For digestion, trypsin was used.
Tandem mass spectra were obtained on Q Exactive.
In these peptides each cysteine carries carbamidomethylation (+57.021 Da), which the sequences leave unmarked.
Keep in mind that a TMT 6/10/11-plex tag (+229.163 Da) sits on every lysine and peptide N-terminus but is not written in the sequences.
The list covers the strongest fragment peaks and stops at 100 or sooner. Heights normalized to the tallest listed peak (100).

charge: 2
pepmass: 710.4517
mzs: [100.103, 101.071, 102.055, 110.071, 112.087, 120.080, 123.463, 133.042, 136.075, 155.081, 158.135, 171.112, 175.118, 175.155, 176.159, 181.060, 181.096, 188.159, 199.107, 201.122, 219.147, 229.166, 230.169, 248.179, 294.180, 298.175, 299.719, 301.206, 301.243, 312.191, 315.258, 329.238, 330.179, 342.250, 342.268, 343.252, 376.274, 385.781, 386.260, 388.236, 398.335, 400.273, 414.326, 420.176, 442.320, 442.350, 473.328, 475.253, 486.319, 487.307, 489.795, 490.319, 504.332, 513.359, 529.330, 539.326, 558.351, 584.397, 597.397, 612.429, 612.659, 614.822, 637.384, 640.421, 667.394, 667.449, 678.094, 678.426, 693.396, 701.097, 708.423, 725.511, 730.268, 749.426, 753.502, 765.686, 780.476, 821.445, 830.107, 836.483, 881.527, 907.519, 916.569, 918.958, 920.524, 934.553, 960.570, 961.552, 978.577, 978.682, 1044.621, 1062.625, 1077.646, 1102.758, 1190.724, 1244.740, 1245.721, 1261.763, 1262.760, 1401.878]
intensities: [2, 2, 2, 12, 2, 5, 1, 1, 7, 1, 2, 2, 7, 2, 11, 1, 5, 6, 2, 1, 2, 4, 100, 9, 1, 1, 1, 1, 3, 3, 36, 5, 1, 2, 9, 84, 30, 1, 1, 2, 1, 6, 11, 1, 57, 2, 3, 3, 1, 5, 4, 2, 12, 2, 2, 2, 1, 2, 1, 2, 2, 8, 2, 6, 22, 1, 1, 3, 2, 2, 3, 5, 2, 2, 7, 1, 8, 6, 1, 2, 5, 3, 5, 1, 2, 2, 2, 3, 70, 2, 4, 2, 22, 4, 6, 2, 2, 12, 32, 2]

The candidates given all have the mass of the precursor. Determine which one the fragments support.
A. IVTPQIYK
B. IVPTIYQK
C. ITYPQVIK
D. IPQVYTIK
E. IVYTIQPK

Candidate B. In terms of matched b and y ions, the counts are 10 for A, 15 for B, 5 for C, 5 for D and 9 for E.

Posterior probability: 99%
Peak annotations: Imm-Q = 101.071 | Imm-Y = 136.075 | int. PT-28 = 171.112 | int. PT-18 = 181.096 | int. PT = 199.107 | whole tag = 230.169 | int. PTI-18 = 294.180 | int. VPT = 298.175 | int. PTI = 312.191 | a1 = 315.258 | b1 = 343.252 | y1 = 376.274 | a2 = 414.326 | b2 = 442.320 | int. PTIY = 475.253 | y2-18 = 486.319 | y2-17 = 487.307 | y6^2 = 489.795 | y2 = 504.332 | y7^2 = 539.326 | a4 = 612.429 | b4 = 640.421 | y3 = 667.394 | a5 = 725.511 | b5 = 753.502 | y4 = 780.476 | y5 = 881.527 | b6 = 916.569 | y6-18 = 960.570 | y6-17 = 961.552 | y6 = 978.577 | b7 = 1044.621 | y7 = 1077.646